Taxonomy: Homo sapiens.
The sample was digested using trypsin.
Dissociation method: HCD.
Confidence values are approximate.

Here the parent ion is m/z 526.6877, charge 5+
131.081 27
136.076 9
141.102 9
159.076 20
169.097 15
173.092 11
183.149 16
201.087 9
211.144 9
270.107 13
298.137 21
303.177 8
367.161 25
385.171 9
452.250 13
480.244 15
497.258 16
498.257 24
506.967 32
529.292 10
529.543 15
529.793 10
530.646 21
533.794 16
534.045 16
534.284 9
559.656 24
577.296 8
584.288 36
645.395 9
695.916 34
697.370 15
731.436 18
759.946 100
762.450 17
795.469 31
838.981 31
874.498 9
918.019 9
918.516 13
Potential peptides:
1. EASPLPAESASAGATLRPLLLSGHGAR (0.99)
Elemental formula: C113H189N35O37
Backbone bonds with an ion: 15 of 26
Protein: Homeobox protein MSX-2 (MSX2, P35548)
Residues: 61-87
Neutral mass: 2628.402 Da
Explained peaks:
ion	m/z
y3	303.18
y5	497.26
y6	584.29
y7	697.37
y12^2	645.40
y13^2	695.92
y14^2	731.44
y15^2	759.95
y15^3	506.97
y16^2	795.47
y16^3	530.65
y17^2	838.98
y17^3	559.66
y18^2	874.50
y19^2	918.02
b2	201.09
b4	385.17
b5	498.26
b3-H2O	270.11
b4-H2O	367.16
b5-H2O	480.24
b6-H2O	577.30
a2	173.09
internal AS-CO	131.08
internal PA-CO	141.10
internal AS	159.08
internal PA	169.10
internal PL-CO	183.15
internal PL	211.14
internal PAE	298.14
y19^2 M+1	918.52